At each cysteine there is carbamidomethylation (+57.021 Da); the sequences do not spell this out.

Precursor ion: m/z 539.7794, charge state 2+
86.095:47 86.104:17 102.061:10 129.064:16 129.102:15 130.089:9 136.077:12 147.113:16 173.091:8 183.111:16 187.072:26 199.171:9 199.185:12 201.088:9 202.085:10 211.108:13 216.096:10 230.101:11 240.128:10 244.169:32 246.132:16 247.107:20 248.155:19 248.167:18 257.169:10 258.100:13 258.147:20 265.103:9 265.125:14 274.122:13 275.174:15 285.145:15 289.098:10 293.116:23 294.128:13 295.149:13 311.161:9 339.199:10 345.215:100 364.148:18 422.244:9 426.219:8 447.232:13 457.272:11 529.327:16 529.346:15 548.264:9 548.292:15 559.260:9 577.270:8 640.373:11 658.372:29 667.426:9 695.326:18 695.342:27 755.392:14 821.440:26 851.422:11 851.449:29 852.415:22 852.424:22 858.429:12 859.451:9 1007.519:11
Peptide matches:
1. AGEYEALPTK	0.99
Formula: C48H75N11O17 | Mass error: +9.3 ppm | Intensity explained: 34% | Precursor neutral mass: 1077.544 Da
Labelled peaks:
86.095 47 imm(L/I)
86.104 17 n/a
102.061 10 n/a
129.064 16 b2+
129.102 15 y1-H2O+
130.089 9 y1-NH3+
136.077 12 imm(Y)
147.113 16 y1+
173.091 8 n/a
183.111 16 n/a
187.072 26 n/a
199.171 9 n/a
199.185 12 n/a
201.088 9 n/a
202.085 10 n/a
211.108 13 n/a
216.096 10 n/a
230.101 11 n/a
240.128 10 n/a
244.169 32 n/a
246.132 16 n/a
247.107 20 n/a
248.155 19 y2+
248.167 18 n/a
257.169 10 n/a
258.100 13 b3+
258.147 20 n/a
265.103 9 n/a
265.125 14 n/a
274.122 13 n/a
275.174 15 n/a
285.145 15 n/a
289.098 10 n/a
293.116 23 n/a
294.128 13 n/a
295.149 13 n/a
311.161 9 n/a
339.199 10 n/a
345.215 100 y3+
364.148 18 int. YEA
422.244 9 n/a
426.219 8 n/a
447.232 13 n/a
457.272 11 n/a
529.327 16 y5+
529.346 15 n/a
548.264 9 n/a
548.292 15 n/a
559.260 9 n/a
577.270 8 n/a
640.373 11 y6-H2O+
658.372 29 y6+
667.426 9 n/a
695.326 18 n/a
695.342 27 n/a
755.392 14 n/a
821.440 26 y7+
851.422 11 n/a
851.449 29 n/a
852.415 22 n/a
852.424 22 n/a
858.429 12 n/a
859.451 9 n/a
1007.519 11 y9+

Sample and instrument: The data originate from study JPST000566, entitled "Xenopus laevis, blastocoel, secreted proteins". Biological source: Xenopus laevis. Proteins were digested with trypsin.